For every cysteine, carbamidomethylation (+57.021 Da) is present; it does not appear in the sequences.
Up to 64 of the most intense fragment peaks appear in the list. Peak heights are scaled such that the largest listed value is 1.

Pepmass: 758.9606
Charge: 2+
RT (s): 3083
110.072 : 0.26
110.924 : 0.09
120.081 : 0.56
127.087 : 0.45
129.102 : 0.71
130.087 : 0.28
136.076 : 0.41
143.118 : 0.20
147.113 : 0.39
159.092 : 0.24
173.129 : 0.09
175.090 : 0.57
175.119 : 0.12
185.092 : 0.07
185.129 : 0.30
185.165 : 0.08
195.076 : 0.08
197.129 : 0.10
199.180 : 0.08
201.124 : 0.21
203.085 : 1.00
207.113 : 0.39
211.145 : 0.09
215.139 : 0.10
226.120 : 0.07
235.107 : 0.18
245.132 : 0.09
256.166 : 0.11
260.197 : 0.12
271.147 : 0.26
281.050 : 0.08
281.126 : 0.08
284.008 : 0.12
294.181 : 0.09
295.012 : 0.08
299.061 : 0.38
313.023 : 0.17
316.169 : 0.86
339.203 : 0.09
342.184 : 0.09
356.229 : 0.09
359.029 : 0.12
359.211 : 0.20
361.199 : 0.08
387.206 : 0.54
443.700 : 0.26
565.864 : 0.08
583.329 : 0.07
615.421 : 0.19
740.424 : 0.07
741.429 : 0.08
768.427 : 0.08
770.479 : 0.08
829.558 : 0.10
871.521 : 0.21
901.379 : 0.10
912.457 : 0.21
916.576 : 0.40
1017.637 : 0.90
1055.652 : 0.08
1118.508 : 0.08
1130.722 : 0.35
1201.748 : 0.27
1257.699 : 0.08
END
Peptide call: AMLALTSTLNKLIK
Est. probability: 99%
Modifications: none | Calculated mass: 1515.9058 Da | Precursor mass error: +0.5 ppm | Protein match: Protein OS-9 (OS9, Q13438) | Residues: 489-502 | Measured neutral mass: 1515.907 Da | Order not shown by the fragments: A1-M2, T8-L9, N10-L12
Ion assignments: 147.113 y1+; 260.197 y2+; 615.421 y5+; 829.558 y7+; 916.576 y8+; 1017.637 y9+; 1130.722 y10+; 565.864 y10++; 1201.748 y11+; 203.085 b2+; 316.169 b3+; 387.206 b4+; 1257.699 b12+; 129.102 y1-H2O+; 130.087 y1-NH3+; 583.329 b6-H2O+; 175.090 a2+; 359.211 a4+; 185.129 int. LA; 197.129 int. LT-H2O; 215.139 int. LT; 245.132 int. ML; 356.229 int. LNK

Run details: organism=Homo sapiens. Protease used: trypsin. Fragmentation was carried out by HCD.